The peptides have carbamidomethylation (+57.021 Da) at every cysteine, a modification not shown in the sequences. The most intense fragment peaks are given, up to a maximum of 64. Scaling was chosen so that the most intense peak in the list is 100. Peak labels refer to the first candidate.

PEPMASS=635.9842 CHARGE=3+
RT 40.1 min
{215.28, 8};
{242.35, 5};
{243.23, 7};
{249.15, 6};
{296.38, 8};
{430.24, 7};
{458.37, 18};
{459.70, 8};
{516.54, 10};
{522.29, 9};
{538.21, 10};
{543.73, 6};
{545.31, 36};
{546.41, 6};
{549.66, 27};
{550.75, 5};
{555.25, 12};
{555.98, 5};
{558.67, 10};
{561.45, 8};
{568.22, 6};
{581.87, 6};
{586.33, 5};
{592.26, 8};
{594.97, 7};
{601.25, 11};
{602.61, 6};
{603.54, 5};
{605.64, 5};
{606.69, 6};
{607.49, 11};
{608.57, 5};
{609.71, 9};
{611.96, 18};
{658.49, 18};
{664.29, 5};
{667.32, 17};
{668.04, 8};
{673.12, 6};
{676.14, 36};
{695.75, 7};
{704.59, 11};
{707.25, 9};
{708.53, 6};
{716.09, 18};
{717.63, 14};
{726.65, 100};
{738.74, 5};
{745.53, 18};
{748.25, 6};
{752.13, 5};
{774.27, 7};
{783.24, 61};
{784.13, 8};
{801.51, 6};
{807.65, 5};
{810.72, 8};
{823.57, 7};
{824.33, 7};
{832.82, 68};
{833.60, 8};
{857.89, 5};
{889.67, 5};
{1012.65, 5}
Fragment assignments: 516.54 [y9++], 716.09 [y13++], 249.15 [b2], 823.57 [b15++], 601.25 [b11++ or y11++], 745.53 [y7-NH3 or b7-NH3]
Matches: {"M(+15.99)TNINDGLLRGISMLNK": 0.60, "something else": 0.40}
Neutral mass: 1904.931 Da

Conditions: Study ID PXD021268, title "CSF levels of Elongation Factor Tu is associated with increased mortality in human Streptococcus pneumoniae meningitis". Sample origin: Homo sapiens. Experimental condition: material: cerebrospinal fluid; clinical group: pneumococcal meningitis; time: hospital admission, before antibiotics. Enzyme used for proteolysis: trypsin. Spectra were acquired by CID fragmentation; the instrument was LTQ Orbitrap. Low-resolution MS/MS; allow 0.5 m/z on fragment masses.